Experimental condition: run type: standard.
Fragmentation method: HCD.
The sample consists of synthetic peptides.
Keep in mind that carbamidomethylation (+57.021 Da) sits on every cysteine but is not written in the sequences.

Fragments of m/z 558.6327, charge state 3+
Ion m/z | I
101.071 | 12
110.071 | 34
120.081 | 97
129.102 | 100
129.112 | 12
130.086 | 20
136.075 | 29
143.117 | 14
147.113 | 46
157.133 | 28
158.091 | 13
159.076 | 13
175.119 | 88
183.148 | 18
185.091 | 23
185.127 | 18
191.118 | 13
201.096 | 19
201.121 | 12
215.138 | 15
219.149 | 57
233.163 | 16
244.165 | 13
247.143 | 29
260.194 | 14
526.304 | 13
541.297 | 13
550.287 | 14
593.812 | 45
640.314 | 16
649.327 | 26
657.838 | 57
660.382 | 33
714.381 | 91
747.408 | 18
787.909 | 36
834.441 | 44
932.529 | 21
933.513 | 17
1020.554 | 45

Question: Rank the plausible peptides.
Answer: VFIQSFNLQRHER (confident, 99%)

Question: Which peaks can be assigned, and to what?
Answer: 175.119 -> y1, 550.287 -> y8 2+, 593.812 -> y9 2+, 657.838 -> y10 2+, 714.381 -> y11 2+, 787.909 -> y12 2+, 247.143 -> b2, 158.091 -> y1-NH3, 541.297 -> y8-H2O 2+, 649.327 -> y10-NH3 2+, 219.149 -> a2, 101.071 -> Imm-Q, 110.071 -> Imm-H, 120.081 -> Imm-F, 129.112 -> Imm-R

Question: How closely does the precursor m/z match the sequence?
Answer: The calculated m/z is 558.6339, so the error is -2.1 ppm.

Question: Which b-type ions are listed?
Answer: b2.

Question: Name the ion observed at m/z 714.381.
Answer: m/z 714.381 is identified as y11 2+, representing the last 11 residues (IQSFNLQRHER), charge 2+.